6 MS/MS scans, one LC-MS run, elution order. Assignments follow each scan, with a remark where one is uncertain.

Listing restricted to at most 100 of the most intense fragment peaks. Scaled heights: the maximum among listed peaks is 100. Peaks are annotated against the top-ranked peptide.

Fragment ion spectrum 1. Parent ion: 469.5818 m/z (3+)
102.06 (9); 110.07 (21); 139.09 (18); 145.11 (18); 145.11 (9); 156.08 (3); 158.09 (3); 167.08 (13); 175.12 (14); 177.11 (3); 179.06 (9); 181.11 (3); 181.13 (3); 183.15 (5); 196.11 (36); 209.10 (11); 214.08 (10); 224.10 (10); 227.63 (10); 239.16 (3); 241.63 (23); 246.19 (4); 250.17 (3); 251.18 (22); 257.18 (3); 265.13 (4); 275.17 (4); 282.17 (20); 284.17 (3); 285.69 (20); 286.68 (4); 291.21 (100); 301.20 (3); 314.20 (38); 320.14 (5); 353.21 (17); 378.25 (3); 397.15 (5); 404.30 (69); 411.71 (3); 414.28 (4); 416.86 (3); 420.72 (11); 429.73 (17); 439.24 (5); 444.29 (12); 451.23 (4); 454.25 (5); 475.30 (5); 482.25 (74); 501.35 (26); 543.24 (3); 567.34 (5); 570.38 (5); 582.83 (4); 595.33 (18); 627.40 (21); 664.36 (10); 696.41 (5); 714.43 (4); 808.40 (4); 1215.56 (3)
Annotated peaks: y1 291.21; y2 404.30; y3 501.35; y3 2+ 251.18; b1 282.17; b2 353.21; b2 2+ 177.11; b3 482.25; b3 2+ 241.63; b4 595.33; y4-H3PO4 570.38; y4-H3PO4 2+ 285.69; y5-H3PO4 627.40; y5-H3PO4 2+ 314.20; y6-H3PO4 714.43; b5-H2O 664.36; b7-H3PO4 808.40; a3 454.25; a4 567.34; imm. E 102.06; imm. H 110.07; intact tag 145.11
Assignment: (itraq4)-HAELSGS(ph)PLK(itraq4)
Conf.: almost certain
Runners-up: none
Mods: an iTRAQ 4-plex tag on the N-terminus, phosphorylation on S7 and an iTRAQ 4-plex tag on K10
Mass error: +1.8 ppm
Bonds covered: 7 of 9

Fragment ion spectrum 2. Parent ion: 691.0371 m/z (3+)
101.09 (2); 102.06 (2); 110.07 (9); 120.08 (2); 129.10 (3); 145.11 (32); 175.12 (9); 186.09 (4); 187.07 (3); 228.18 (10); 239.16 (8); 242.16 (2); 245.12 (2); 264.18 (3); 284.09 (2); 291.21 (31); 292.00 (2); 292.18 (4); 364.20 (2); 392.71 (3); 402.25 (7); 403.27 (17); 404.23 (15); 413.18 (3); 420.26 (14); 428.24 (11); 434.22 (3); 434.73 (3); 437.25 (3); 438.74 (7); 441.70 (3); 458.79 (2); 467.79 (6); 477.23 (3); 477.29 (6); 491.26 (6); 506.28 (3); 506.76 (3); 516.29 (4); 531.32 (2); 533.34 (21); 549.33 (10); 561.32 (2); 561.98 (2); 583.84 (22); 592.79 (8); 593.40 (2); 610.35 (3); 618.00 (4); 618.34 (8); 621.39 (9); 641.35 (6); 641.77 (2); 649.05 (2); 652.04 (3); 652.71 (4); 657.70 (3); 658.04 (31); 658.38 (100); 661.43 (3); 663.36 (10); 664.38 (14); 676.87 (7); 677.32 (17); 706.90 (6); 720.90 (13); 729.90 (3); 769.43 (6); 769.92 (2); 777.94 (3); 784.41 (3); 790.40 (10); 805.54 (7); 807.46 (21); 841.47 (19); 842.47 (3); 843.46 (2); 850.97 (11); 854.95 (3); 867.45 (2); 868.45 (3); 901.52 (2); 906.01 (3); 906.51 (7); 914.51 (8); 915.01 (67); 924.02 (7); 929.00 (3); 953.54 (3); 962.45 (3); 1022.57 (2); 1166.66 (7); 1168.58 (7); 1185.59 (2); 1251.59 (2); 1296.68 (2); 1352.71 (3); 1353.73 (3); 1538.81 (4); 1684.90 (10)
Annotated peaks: y1 291.21; y2 420.26; y3 533.34; y4 805.54; y4 2+ 403.27; y5 2+ 467.79; y6 2+ 549.33; b1 292.18; b3 621.39; b5 807.46; b5 2+ 404.23; y2-H2O 402.25; y5-H2O 2+ 458.79; y7-H3PO4 1166.66; y7-H3PO4 2+ 583.84; y8-H3PO4 2+ 641.35; y9-H3PO4 2+ 676.87; y11-H3PO4 2+ 841.47; b6-H3PO4 2+ 438.74; b8-H3PO4 1168.58; b9-H3PO4 2+ 720.90; a1 264.18; a3 593.40; prec-H3PO4 3+ 658.38; int. AD 187.07; int. GK(itraq4)AD 516.29; imm. E 102.06; imm. F 120.08; intact tag 145.11
Assignment: (itraq4)-FGK(itraq4)ADS(ph)YEK(itraq4)LEK(itraq4)
Conf.: almost certain
Runners-up: none
Mods: an iTRAQ 4-plex tag on the N-terminus, an iTRAQ 4-plex tag on K3, phosphorylation on S6, an iTRAQ 4-plex tag on K9 and an iTRAQ 4-plex tag on K12
Mass error: +0.4 ppm
Bonds covered: 9 of 11

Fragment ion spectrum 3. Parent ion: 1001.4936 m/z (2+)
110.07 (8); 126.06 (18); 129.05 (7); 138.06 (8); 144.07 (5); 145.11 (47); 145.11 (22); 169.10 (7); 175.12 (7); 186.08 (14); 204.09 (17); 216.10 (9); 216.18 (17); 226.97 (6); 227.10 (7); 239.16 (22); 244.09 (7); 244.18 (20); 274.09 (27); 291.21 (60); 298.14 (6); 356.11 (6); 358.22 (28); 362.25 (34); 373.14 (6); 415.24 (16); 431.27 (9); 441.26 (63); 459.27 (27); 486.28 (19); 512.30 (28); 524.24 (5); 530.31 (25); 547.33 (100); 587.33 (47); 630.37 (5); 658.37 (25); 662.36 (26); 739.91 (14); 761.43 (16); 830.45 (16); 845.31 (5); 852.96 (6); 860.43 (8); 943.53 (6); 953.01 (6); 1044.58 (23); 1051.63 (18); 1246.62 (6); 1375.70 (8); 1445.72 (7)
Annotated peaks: y1 291.21; y2 362.25; y4 547.33; b1 244.18; b2 358.22; b3 459.27; b4 530.31; b5 587.33; b6 658.37; b8 860.43; y7-NH3 830.45; y8-NH3 943.53; b3-H2O 441.26; b4-H2O 512.30; a1 216.18; a3 431.27; a6 630.37; int. NT 216.10; intact tag 145.11
Assignment: (itraq4)-VNTAGASDT(ph)LSVNGQAK(itraq4) via the M+1 peak
Conf.: highly likely
Runners-up: none
Mods: an iTRAQ 4-plex tag on the N-terminus, phosphorylation on T9 and an iTRAQ 4-plex tag on K17
Bonds covered: 10 of 16

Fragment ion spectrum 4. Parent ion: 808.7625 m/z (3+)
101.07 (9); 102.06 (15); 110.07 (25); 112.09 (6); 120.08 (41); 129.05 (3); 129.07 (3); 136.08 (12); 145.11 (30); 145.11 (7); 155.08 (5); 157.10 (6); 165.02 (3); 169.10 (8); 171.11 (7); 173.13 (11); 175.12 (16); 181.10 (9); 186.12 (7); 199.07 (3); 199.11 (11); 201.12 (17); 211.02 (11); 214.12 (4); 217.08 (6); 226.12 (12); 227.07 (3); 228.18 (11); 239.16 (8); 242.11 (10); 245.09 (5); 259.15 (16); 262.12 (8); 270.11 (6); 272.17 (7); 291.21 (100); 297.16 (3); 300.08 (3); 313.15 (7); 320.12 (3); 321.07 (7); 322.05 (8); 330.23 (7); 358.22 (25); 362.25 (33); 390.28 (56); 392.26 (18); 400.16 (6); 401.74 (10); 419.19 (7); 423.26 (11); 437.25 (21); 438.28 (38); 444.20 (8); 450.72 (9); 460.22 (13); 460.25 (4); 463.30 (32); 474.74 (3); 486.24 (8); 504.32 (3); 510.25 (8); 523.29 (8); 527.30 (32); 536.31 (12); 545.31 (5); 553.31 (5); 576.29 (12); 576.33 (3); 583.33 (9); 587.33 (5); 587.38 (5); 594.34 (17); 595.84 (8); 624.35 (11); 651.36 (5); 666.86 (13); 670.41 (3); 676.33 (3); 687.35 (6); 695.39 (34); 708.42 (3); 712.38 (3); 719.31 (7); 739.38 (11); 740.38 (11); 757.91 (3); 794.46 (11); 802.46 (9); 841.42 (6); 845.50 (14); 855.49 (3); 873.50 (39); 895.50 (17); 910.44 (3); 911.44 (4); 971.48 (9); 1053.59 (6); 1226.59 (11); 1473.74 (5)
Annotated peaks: y1 291.21; y2 362.25; y3 463.30; y4 594.34; y5 695.39; y6 794.46; y7 895.50; b6 2+ 450.72; b7 971.48; b7 2+ 486.24; y4-H2O 576.33; b3-H3PO4 587.38; b6-H3PO4 802.46; b6-H3PO4 2+ 401.74; b7-H3PO4 873.50; b7-H3PO4 2+ 437.25; b9-H3PO4 2+ 536.31; b9-H2O 2+ 576.29; b11-H3PO4 2+ 666.86; int. GAP 226.12; int. PTFN 460.22; imm. F 120.08; intact tag 145.11
Assignment: (itraq4)-TK(itraq4)S(ph)TGGAPTFNVTVTMTAK(itraq4)
Conf.: about even
Runners-up: (itraq4)-TK(itraq4)ST(ph)GGAPTFNVTVTMTAK(itraq4) (less likely); (itraq4)-T(ph)K(itraq4)STGGAPTFNVTVTMTAK(itraq4) (less likely)
These differ only in where the modification sits.

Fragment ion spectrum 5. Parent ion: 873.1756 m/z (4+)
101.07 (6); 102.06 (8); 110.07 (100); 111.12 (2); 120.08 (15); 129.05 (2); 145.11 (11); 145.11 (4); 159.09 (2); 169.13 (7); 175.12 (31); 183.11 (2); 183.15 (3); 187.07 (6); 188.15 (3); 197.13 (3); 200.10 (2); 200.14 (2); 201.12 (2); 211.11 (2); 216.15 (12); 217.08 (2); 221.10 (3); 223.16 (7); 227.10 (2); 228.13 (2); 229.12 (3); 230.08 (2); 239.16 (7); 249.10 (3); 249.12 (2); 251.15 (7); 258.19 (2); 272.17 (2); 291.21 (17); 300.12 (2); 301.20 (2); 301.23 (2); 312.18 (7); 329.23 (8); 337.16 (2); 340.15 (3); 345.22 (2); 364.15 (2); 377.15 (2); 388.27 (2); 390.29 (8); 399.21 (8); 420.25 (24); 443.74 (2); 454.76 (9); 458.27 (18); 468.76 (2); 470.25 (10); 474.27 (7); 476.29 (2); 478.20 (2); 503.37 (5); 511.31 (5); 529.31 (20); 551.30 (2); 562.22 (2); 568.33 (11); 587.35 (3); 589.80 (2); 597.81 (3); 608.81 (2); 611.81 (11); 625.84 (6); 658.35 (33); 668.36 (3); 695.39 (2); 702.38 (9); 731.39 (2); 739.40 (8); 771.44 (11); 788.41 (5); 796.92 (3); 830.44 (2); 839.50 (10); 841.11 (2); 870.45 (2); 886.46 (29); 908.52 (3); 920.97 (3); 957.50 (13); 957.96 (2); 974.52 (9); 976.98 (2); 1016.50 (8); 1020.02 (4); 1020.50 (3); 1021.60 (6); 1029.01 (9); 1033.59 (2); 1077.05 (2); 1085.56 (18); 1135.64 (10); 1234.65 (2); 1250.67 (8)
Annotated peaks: y1 175.12; y2 312.18; y3 399.21; y4 470.25; y6 839.50; y6 2+ 420.25; b1 216.15; b2 329.23; b3 458.27; b4 529.31; b5 658.35; b6 771.44; b7 886.46; b8 957.50; b9 1085.56; b10 2+ 611.81; b11 2+ 668.36; b16 2+ 957.96; y7-H3PO4 908.52; y7-H3PO4 2+ 454.76; y8-H3PO4 1021.60; y9-H3PO4 1135.64; y9-H3PO4 2+ 568.33; y10-H3PO4 1250.67; y10-H3PO4 2+ 625.84; y12-H3PO4 2+ 739.40; y13-H3PO4 2+ 796.92; y14-H3PO4 2+ 870.45; y15-H3PO4 2+ 920.97; y17-H3PO4 2+ 1029.01; b4-H2O 511.31; a1 188.15; a2 301.23; int. LS-H2O 183.11; int. DA 187.07; int. AQ 200.10; int. NI-CO 200.14; int. LS 201.12; int. SE 217.08; int. HL-CO 223.16; int. NI 228.13; int. LD 229.12; int. DN 230.08; int. TF 249.12; int. HL 251.15; int. AQH 337.16; int. TFD 364.15; int. FDN 377.15; int. TFDN 478.20; imm. Q 101.07; imm. E 102.06; imm. H 110.07; imm. F 120.08; intact tag 145.11
Assignment: (itraq4)-ALEAELDAQHLSETFDNIDNLS(ph)PK(itraq4)ASHR
Conf.: almost certain
Runners-up: none
Mods: an iTRAQ 4-plex tag on the N-terminus, phosphorylation on S22 and an iTRAQ 4-plex tag on K24
Mass error: -2.4 ppm
Bonds covered: 17 of 27

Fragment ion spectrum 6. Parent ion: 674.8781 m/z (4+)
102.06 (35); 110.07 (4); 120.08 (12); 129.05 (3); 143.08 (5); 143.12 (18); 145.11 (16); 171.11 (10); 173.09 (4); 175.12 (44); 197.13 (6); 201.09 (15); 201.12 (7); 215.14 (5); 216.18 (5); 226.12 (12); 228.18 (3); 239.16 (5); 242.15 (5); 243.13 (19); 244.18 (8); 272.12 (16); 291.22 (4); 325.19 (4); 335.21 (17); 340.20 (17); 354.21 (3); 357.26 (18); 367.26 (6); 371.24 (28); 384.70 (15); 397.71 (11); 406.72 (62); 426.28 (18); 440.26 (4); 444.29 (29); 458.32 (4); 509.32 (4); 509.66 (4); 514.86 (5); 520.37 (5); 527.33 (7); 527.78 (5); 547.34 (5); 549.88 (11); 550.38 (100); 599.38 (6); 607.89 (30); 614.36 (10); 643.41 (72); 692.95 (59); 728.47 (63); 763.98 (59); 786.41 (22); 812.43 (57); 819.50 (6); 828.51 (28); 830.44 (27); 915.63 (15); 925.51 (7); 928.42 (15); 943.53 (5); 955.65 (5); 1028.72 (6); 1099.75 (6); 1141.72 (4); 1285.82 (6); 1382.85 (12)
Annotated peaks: y1 175.12; y3 371.24; y5 915.63; y5 2+ 458.32; y6 1028.72; y6 2+ 514.86; y7 1099.75; y7 2+ 550.38; y7 3+ 367.26; y8 2+ 607.89; y9 1285.82; y9 2+ 643.41; y10 2+ 692.95; y11 2+ 728.47; y12 2+ 763.98; y12 3+ 509.66; y13 2+ 828.51; b1 244.18; b2 357.26; b3 444.29; b7 928.42; y3-NH3 354.21; y8-NH3 2+ 599.38; y13-H2O 2+ 819.50; b3-H2O 426.28; b4-H2O 527.33; b5-H3PO4 614.36; b7-H3PO4 830.44; b8-H3PO4 943.53; a1 216.18; int. AA 143.08; int. AV-CO 143.12; int. AV 171.11; int. EA-CO 173.09; int. PV 197.13; int. EA 201.09; int. LS 201.12; int. LE-CO 215.14; int. AAV 242.15; int. LE 243.13; int. EAA 272.12; imm. E 102.06; intact tag 145.11
Assignment: (itraq4)-VLSTS(ph)TDLEAAVADALK(itraq4)K(itraq4)PVR
Conf.: about even
Runners-up: (itraq4)-VLST(ph)STDLEAAVADALK(itraq4)K(itraq4)PVR (less likely); (itraq4)-VLSTST(ph)DLEAAVADALK(itraq4)K(itraq4)PVR (less likely); (itraq4)-VLS(ph)TSTDLEAAVADALK(itraq4)K(itraq4)PVR (less likely)
These differ only in where the modification sits.

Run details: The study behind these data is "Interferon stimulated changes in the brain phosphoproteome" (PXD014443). Species sampled: Mus musculus. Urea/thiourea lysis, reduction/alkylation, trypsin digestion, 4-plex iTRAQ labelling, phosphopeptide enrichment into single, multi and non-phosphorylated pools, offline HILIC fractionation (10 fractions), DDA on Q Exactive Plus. Experimental condition: material: primary astrocytes; extract: singly phosphorylated peptides; fraction: 2. Digestion of the proteins employed trypsin.